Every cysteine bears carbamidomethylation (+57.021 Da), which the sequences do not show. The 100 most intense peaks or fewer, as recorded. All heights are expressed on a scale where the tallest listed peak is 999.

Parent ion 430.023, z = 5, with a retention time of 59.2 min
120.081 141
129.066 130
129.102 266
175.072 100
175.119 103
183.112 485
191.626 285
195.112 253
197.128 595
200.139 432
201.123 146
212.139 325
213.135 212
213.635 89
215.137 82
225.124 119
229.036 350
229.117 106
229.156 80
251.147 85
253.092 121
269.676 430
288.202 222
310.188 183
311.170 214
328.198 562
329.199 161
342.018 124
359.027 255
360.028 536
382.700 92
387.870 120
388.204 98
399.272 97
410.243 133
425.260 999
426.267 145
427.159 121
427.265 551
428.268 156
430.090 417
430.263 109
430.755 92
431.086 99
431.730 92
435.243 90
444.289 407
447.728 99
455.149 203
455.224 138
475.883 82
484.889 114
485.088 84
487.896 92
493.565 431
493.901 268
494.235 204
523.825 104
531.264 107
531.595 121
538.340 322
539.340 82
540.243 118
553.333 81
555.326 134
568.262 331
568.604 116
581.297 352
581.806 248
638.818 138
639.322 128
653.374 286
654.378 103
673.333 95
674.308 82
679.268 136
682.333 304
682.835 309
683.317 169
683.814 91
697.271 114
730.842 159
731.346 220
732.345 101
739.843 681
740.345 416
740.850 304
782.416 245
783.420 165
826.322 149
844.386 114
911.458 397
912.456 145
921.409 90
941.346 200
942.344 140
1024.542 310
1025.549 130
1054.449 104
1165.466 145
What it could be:
#1 KAQVQLDSDHLEEDIHRL | 99%
Modifications: none
Chemical formula: C91H148N28O32
Calculated monoisotopic mass: 2145.0814 Da
Share of listed intensity explained: 61%
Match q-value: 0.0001
Fragment matches: 183.11 is b2-NH3 | 200.14 is b2 | 201.12 is internal LD-CO | 213.14 is y3^2+ | 213.64 is y3^2+ M+1 | 229.12 is internal LD | 251.15 is internal HL | 253.09 is internal DH | 269.68 is y4^2+ | 288.20 is y2 | 310.19 is b3-H2O | 311.17 is b3-NH3 | 328.20 is b3 | 329.20 is b3 M+1 | 382.70 is y6-H2O^2+ | 387.87 is y9^3+ | 388.20 is y9^3+ M+1 | 399.27 is a4 | 410.24 is b4-NH3 | 425.26 is y3 | 426.27 is y3 M+1 | 427.27 is b4 | 428.27 is b4 M+1 | 455.15 is internal DSDH | 455.22 is y11^3+ | 493.57 is y12^3+ | 493.90 is y12^3+ M+1 | 494.24 is y12^3+ M+2 | 531.26 is y13^3+ | 531.60 is y13^3+ M+1 | 538.34 is y4 | 539.34 is y4 M+1 | 555.33 is b5 | 581.30 is y9^2+ | 638.82 is y10^2+ | 639.32 is y10^2+ M+1 | 653.37 is y5 | 654.38 is y5 M+1 | 673.33 is y17^3+ | 682.33 is y11^2+ | 682.84 is b12^2+ | 730.84 is y12-H2O^2+ | 731.35 is y12-H2O^2+ M+1 | 739.84 is y12^2+ | 740.35 is y12^2+ M+1 | 740.85 is y12^2+ M+2 | 782.42 is y6 | 783.42 is y6 M+1 | 911.46 is y7 | 912.46 is y7 M+1 | 1024.54 is y8 | 1025.55 is y8 M+1

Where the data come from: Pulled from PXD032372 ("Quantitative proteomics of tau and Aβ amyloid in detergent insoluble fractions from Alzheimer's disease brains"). The sample was obtained from Homo sapiens. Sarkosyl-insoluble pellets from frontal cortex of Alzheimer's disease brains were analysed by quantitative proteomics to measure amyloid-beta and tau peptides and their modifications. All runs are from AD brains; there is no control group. Sample conditions: material: frontal cortex; clinical group: Alzheimer's disease. The protease used was Lys-N. Peptides were fragmented with HCD and the spectra were recorded on Orbitrap Eclipse.